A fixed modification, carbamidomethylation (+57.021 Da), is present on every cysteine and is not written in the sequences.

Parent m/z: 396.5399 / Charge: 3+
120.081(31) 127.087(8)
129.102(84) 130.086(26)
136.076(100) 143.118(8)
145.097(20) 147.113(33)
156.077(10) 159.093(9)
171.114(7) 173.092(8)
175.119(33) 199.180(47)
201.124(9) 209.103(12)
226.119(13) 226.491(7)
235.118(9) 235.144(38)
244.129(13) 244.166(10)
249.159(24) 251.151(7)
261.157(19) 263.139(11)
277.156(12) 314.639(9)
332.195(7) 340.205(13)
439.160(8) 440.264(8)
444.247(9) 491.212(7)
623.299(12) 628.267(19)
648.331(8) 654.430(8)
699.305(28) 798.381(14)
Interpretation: IIYVAHDDNK
Posterior probability: 99%
Elemental formula: C53H82N14O17 | Theoretical neutral mass: 1186.5982 Da | Precursor mass error: -0.3 ppm | Intensity explained: 70% | Cleavages seen: 6 of 9 | Neutral mass: 1186.598 Da | Order taken from the database: I1-Y3
Peak labels: imm. Y (136.076) | y1-H2O (129.102) | a2 (199.180) | internal YV-CO (235.144) | y1 (147.113) | y6 (699.305) | y1-NH3 (130.086) | internal IY-CO (249.159) | y2 (261.157) | y5 (628.267) | y7 (798.381) | y2-NH3 (244.129) | b6-H2O²⁺ (340.205) | internal IY (277.156) | internal AH (209.103) | internal YV (263.139) | y5²⁺ (314.639) | internal AHDD (439.160) | internal VA-CO (143.118) | y4 (491.212) | internal VA (171.114)

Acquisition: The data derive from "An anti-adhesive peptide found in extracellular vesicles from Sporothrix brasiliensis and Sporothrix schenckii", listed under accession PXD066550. Origin (species): Sporothrix sp. Protein cleavage by trypsin. These are HCD spectra acquired on Orbitrap Exploris 480.